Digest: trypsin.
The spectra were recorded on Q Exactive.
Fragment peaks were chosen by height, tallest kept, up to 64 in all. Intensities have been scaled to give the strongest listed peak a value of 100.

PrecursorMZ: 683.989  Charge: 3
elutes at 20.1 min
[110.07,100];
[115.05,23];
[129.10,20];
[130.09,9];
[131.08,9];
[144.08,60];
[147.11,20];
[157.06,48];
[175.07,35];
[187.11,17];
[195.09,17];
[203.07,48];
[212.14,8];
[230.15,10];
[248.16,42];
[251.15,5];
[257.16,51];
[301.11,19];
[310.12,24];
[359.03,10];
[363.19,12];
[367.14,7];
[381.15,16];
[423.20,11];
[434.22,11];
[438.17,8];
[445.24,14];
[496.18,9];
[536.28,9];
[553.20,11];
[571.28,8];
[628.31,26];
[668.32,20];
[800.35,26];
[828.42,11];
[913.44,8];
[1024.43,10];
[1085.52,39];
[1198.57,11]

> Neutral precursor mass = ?
2048.945 Da; that is (m/z − 1.00728) times 3.

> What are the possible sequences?
SDVNGEIHGDILGN(+0.98)GHADTK
Est. probability: 98%

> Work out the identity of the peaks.
147.11 (y1+); 248.16 (y2+); 363.19 (y3+); 434.22 (y4+); 571.28 (y5+); 628.31 (y6+); 800.35 (y8+); 913.44 (y9+); 1198.57 (y12+); 668.32 (y13++); 203.07 (b2+); 1024.43 (b10+); 129.10 (y1-H2O+); 130.09 (y1-NH3+); 230.15 (y2-H2O+); 175.07 (a2+); 195.09 (int. HG); 251.15 (int. IH); 301.11 (int. NGE); 310.12 (int. HGD); 367.14 (int. GN(+0.98)GH); 381.15 (int. N(+0.98)GHA); 423.20 (int. IHGD); 110.07 (H immonium)